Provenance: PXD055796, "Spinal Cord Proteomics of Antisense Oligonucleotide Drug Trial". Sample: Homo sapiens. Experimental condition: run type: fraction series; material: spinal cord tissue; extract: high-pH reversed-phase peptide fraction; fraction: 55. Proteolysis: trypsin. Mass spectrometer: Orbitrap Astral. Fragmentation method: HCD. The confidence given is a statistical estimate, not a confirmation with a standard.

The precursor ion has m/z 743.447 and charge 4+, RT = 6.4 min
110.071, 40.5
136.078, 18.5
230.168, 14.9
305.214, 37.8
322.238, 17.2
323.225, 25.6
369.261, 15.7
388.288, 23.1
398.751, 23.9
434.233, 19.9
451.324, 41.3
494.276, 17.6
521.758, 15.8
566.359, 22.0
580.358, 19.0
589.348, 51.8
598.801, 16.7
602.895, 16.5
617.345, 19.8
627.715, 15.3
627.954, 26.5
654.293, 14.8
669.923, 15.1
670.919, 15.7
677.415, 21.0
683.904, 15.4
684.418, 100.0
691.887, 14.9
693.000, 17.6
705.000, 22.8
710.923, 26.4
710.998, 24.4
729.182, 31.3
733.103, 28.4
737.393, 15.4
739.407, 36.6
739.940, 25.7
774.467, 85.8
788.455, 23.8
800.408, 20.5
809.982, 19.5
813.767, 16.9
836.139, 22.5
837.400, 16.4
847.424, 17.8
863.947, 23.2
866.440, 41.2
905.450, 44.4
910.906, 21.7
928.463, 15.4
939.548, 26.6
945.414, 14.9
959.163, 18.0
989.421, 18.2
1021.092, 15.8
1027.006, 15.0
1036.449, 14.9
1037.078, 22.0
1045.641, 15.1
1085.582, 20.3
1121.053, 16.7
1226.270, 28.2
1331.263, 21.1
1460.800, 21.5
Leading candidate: [+304.2071]-K[+304.2071]PWLAYPHYK[+304.2071]PPEK[+304.2071], 99%
Modifications: a TMTpro tag on the N-terminus, a TMTpro tag on K1, a TMTpro tag on K10 and a TMTpro tag on K14 | Elemental formula: C119[13C]28H224N24[15N]8O31 | Monoisotopic mass: 2969.7637 Da | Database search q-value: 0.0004 | Species: Homo sapiens | Neutral mass: 2969.759 Da
Ion assignments:
* 451.324 = y1
* 580.358 = y2
* 677.415 = y3
* 774.467 = y4
* 369.261 = b1^2+
* 602.895 = b5^2+
* 684.418 = b6^2+
* 733.103 = b10^3+
* 110.071 = imm(H)
* 136.078 = imm(Y)
* 305.214 = whole tag